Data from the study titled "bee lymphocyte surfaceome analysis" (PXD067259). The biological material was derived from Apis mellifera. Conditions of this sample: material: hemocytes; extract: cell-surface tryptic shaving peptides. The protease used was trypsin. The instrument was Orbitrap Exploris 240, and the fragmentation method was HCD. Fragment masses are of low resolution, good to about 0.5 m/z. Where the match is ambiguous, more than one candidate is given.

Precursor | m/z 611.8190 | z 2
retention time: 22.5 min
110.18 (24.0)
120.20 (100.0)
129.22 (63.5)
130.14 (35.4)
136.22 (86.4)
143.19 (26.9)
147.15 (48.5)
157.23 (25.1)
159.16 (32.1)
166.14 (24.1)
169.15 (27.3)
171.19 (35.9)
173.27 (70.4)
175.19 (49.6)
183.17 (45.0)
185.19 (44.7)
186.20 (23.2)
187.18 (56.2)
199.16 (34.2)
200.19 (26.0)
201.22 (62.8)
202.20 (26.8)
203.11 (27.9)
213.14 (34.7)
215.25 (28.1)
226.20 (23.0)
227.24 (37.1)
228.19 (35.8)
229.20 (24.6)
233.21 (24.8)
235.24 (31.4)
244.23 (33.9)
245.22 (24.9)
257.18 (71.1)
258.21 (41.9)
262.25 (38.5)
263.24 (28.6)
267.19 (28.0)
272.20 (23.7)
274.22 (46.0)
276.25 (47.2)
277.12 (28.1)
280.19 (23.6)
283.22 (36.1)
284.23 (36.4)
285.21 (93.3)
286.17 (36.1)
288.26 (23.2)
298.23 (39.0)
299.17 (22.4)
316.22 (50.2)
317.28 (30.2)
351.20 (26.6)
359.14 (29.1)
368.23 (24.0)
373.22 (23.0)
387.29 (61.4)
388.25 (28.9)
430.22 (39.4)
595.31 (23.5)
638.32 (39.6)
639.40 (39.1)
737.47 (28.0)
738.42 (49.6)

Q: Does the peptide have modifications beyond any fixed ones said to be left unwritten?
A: No, none.

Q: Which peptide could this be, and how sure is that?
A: LSDAVVSFQEK
Match probability: 99%
Other contenders: none

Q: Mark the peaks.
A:
* 147.15 = y1
* 276.25 = y2
* 638.32 = y5
* 737.47 = y6
* 201.22 = b2
* 316.22 = b3
* 387.29 = b4
* 129.22 = y1-H2O
* 183.17 = b2-H2O
* 298.23 = b3-H2O
* 173.27 = a2
* 288.26 = a3
* 120.20 = imm(F)

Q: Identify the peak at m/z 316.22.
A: That's b3 at m/z 316.22, in other words the first 3 residues (LSD), charge 1+.